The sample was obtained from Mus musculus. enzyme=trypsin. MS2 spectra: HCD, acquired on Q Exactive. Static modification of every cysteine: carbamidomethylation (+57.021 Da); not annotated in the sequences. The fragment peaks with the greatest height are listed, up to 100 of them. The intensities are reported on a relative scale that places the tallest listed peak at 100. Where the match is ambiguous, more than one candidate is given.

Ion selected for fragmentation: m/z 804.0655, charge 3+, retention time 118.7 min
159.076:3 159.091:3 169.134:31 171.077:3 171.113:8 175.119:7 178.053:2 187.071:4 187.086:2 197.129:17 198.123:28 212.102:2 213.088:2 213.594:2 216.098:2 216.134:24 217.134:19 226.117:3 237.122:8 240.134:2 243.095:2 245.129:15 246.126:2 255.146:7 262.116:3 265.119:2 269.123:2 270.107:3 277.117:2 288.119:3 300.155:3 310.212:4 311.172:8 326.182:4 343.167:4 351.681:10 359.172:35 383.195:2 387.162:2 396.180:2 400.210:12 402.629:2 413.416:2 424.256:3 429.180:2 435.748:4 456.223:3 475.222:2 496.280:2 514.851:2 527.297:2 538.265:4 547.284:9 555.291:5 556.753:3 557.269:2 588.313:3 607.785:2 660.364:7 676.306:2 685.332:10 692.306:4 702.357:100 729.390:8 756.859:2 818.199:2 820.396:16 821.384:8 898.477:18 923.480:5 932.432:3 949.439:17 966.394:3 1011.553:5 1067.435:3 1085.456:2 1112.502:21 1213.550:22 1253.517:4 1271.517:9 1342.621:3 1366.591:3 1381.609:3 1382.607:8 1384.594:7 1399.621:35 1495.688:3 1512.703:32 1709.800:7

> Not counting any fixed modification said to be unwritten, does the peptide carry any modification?
None.

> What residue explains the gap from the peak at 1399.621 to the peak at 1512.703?
Observed 113.082, residue mass 113.084, matched to leucine or isoleucine (L/I).

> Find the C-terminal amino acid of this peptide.
Lysine, written K.

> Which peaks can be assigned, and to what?
159.076 → int. GE-28
169.134 → int. PV-28
171.113 → int. LG
187.071 → int. GE
187.086 → y3-18(2+)
197.129 → int. PV
198.123 → int. SK-18
212.102 → int. NP
216.098 → b3
216.134 → int. SK
217.134 → int. PF-28
237.122 → int. TY-28
245.129 → int. PF
265.119 → int. TY
270.107 → int. GET-18
288.119 → int. GET
300.155 → int. LGE
310.212 → int. PVL
311.172 → int. NPV
326.182 → b4-18
343.167 → b7-17(2+)
351.681 → b7(2+)
359.172 → int. PFN
400.210 → b8(2+)
424.256 → int. NPVL
456.223 → int. PFNP
475.222 → y7(2+)
547.284 → y4
555.291 → int. PFNPV
556.753 → y8(2+)
588.313 → b6
660.364 → y5
685.332 → b7-17
702.357 → b7
756.859 → y12(2+)
820.396 → y6
898.477 → b9
949.439 → y7
1011.553 → b10
1112.502 → y8
1213.550 → y9
1381.609 → y11-18
1382.607 → y11-17
1399.621 → y11
1495.688 → y12-17
1512.703 → y12

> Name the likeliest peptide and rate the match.
AGSKPFNPVLGETYECIREDK
Confidence in the match: 99%